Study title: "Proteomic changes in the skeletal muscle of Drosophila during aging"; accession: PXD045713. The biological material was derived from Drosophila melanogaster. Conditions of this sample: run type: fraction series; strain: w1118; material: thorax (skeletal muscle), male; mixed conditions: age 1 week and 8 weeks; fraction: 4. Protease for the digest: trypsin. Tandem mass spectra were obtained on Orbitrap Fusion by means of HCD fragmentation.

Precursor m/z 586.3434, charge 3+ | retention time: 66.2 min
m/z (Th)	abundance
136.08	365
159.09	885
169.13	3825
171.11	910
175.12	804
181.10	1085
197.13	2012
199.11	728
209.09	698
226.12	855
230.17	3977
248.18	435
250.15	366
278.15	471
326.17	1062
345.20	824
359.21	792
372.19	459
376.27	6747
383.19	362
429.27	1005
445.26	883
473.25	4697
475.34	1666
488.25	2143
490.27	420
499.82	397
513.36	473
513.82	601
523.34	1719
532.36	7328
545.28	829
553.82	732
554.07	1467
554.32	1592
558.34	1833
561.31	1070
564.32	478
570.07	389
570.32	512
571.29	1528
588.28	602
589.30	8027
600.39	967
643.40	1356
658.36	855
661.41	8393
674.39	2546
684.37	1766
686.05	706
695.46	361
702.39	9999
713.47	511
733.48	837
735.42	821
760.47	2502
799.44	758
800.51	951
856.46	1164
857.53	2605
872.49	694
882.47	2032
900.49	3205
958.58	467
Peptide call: [TMT6plex]-EETIPTPVEGVK[TMT6plex]
Conf.: good, 90%
Chemical formula: C73[13C]8H135N15[15N]2O25; Precursor error: +3.4 ppm; Intensity explained: 72%; Backbone bonds with an ion: 11 of 11; Protein: Phosphoenolpyruvate carboxykinase [GTP] (Pepck1, P20007); Location: 125-136; Measured neutral mass: 1756.008 Da; Order not shown by the fragments: none
Peak identities: y1 376.27, y2 475.34, y3 532.36, y4 661.41, y5 760.47, y6 857.53, y6++ 429.27, b1 359.21, b2 488.25, b3 589.30, b4 702.39, b5 799.44, b6 900.49, y4-H2O 643.40, b3-H2O 571.29, b4-H2O 684.37, b6-H2O 882.47, a3 561.31, a4 674.39, a6 872.49, internal PV-CO 169.13, internal PT-CO 171.11, internal PT-H2O 181.10, internal PV 197.13, internal PT 199.11, internal PVE 326.17, internal PVEG 383.19, whole tag 230.17